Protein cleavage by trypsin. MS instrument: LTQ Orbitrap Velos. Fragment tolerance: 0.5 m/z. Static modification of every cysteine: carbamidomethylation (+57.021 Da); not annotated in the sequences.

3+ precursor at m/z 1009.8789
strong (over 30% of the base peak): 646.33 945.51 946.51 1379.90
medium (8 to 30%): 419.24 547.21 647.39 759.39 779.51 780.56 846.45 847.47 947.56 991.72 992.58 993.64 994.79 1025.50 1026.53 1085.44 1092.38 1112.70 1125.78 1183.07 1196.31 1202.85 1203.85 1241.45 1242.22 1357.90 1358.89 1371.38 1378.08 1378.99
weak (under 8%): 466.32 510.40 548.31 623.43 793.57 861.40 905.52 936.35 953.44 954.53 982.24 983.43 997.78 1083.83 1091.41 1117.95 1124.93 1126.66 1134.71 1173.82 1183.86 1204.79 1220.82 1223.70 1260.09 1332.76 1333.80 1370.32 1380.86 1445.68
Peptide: TLVPVLGVPVQ(deam)SAALSGLDSLYSIVQM(ox)PR
Assignment confidence: 40%
Other contenders: TLVPVLGVPVQSAALSGLDSLYSIVQM(ox)PR at M+1 - 20%; TLVPVLGVPVQ(deam)SAALSGLDSLYSIVQMP(ox)R - 5%
Precursor neutral mass: 3026.615 Da
Fragment ions for the first candidate: 419.24 -> y3; 510.40 -> b5; 547.21 -> y4; 548.31 -> y4 iso1; 623.43 -> b6; 646.33 -> y5; 647.39 -> y5 iso1; 759.39 -> y6; 779.51 -> b8; 780.56 -> b8 iso1; 846.45 -> y7; 847.47 -> y7 iso1; 992.58 -> y8-NH3; 993.64 -> y8-NH3 iso1; 1241.45 -> b25(2+); 1333.80 -> b14; 1357.90 -> y26(2+); 1378.99 -> b27(2+)